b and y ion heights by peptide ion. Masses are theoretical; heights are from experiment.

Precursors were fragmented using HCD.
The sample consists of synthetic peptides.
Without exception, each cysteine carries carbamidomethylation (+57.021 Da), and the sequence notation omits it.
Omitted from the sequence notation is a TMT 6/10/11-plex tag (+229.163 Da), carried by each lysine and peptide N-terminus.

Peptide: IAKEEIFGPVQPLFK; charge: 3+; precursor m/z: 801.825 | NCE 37
343.254 -> I=9 (b1), 367.244 -> I=6 (y4(2+)), 376.276 -> I=32 (y1), 386.278 -> I=4 (b3(2+)), 414.291 -> I=4 (b2), 450.800 -> I=10 (b4(2+)), 515.321 -> I=73 (b5(2+)), 523.344 -> I=40 (y2)
571.863 -> I=40 (b6(2+)), 636.428 -> I=15 (y3), 645.397 -> I=36 (b7(2+)), 673.908 -> I=62 (b8(2+)), 722.434 -> I=13 (b9(2+)), 733.481 -> I=100 (y4), 771.549 -> I=1 (b3), 771.968 -> I=28 (b10(2+))
835.998 -> I=23 (b11(2+)), 861.540 -> I=8 (y5), 900.592 -> I=3 (b4), 941.066 -> I=1 (b13(2+)), 960.608 -> I=3 (y6), 1029.635 -> I=10 (b5), 1031.111 -> I=2 (y14(2+)), 1057.661 -> I=5 (y7)
1114.682 -> I=10 (y8), 1142.719 -> I=7 (b6), 1261.751 -> I=6 (y9), 1289.787 -> I=6 (b7), 1346.808 -> I=7 (b8), 1542.930 -> I=2 (b10), 1670.988 -> I=2 (b11)

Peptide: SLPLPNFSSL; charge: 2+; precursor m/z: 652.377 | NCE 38
132.102 -> I=4 (y1), 219.134 -> I=11 (y2), 306.166 -> I=2 (y3), 317.202 -> I=8 (b1), 430.286 -> I=42 (b2), 527.339 -> I=11 (b3), 640.423 -> I=100 (b4), 664.330 -> I=3 (y6)
851.519 -> I=26 (b6), 998.587 -> I=2 (b7)

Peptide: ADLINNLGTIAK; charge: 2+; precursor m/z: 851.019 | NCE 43
301.207 -> I=13 (b1), 376.276 -> I=24 (y1), 416.234 -> I=100 (b2), 447.313 -> I=22 (y2), 529.318 -> I=33 (b3), 530.322 -> I=4 (y8(2+)), 560.397 -> I=6 (y3), 642.402 -> I=13 (b4)
643.406 -> I=2 (y10(2+)), 661.445 -> I=4 (y4), 718.466 -> I=9 (y5), 756.445 -> I=10 (b5), 831.550 -> I=3 (y6), 870.488 -> I=10 (b6), 945.593 -> I=2 (y7), 983.572 -> I=3 (b7)
1040.594 -> I=3 (b8), 1059.636 -> I=3 (y8), 1141.641 -> I=2 (b9)

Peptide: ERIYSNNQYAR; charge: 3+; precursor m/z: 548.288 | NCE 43
175.119 -> I=100 (y1), 246.156 -> I=32 (y2), 258.161 -> I=36 (b2(2+)), 314.703 -> I=4 (b3(2+)), 359.213 -> I=14 (b1), 396.234 -> I=19 (b4(2+)), 409.219 -> I=30 (y3), 439.750 -> I=12 (b5(2+))
496.772 -> I=39 (b6(2+)), 515.314 -> I=4 (b2), 537.278 -> I=24 (y4), 553.793 -> I=60 (b7(2+)), 617.823 -> I=60 (b8(2+)), 628.398 -> I=2 (b3), 642.826 -> I=10 (y10(2+)), 651.321 -> I=21 (y5)
699.354 -> I=12 (b9(2+)), 734.873 -> I=8 (b10(2+)), 765.364 -> I=17 (y6), 852.396 -> I=29 (y7), 878.493 -> I=2 (b5), 992.536 -> I=4 (b6), 1015.459 -> I=17 (y8), 1106.579 -> I=7 (b7)
1128.543 -> I=9 (y9)

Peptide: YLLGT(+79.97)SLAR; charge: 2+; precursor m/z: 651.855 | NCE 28
175.119 -> I=69 (y1), 246.156 -> I=31 (y2), 359.240 -> I=15 (y3), 393.234 -> I=51 (b1), 446.272 -> I=100 (y4), 506.318 -> I=35 (b2), 619.402 -> I=39 (b3), 676.423 -> I=9 (b4)
684.308 -> I=6 (y6), 797.392 -> I=6 (y7), 910.476 -> I=10 (y8), 1128.590 -> I=7 (b8)

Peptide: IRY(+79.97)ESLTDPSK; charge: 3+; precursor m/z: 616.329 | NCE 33
280.684 -> I=19 (y3(2+)), 338.197 -> I=3 (y4(2+)), 376.276 -> I=5 (y1), 436.217 -> I=3 (b4(2+)), 463.308 -> I=6 (y2), 479.733 -> I=3 (b5(2+)), 536.276 -> I=8 (b6(2+)), 560.361 -> I=67 (y3)
586.799 -> I=8 (b7(2+)), 644.313 -> I=100 (b8(2+)), 675.387 -> I=6 (y4), 776.435 -> I=3 (y5), 1287.618 -> I=2 (b8)